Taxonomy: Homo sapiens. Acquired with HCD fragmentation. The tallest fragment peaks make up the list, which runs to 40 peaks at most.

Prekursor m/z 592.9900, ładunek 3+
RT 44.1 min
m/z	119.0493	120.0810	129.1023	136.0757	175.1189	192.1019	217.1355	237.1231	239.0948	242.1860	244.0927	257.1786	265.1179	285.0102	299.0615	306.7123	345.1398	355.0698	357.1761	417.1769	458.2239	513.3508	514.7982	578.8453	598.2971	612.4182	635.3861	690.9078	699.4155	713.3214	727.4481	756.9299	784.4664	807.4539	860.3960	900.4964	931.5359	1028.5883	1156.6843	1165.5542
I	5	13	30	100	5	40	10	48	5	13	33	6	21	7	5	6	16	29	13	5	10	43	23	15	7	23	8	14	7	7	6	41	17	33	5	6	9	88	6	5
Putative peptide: YTDQLKPFGDVPRKL - secure, 99%
Modified residues: none | Theoretical neutral mass: 1775.9570 Da | Mass error: -5.0 ppm | Matched intensity: 79% | From protein: Glypican-6 (GPC6, Q9Y625) | Residues: 193-207 | Taxon: Homo sapiens | Observed mass: 1775.948 Da
Ions assigned:
513.3508	y4+
257.1786	y4++
612.4182	y5+
306.7123	y5++
727.4481	y6+
784.4664	y7+
931.5359	y8+
1028.5883	y9+
514.7982	y9++
1156.6843	y10+
578.8453	y10++
635.3861	y11++
699.4155	y12++
756.9299	y13++
807.4539	y14++
265.1179	b2+
1165.5542	b10+
242.1860	y2-H2O+
690.9078	y12-NH3++
237.1231	a2+
244.0927	int. DQ
345.1398	int. TDQ
357.1761	int. DQL
417.1769	int. PFGD
458.2239	int. TDQL
120.0810	imm(F)
136.0757	imm(Y)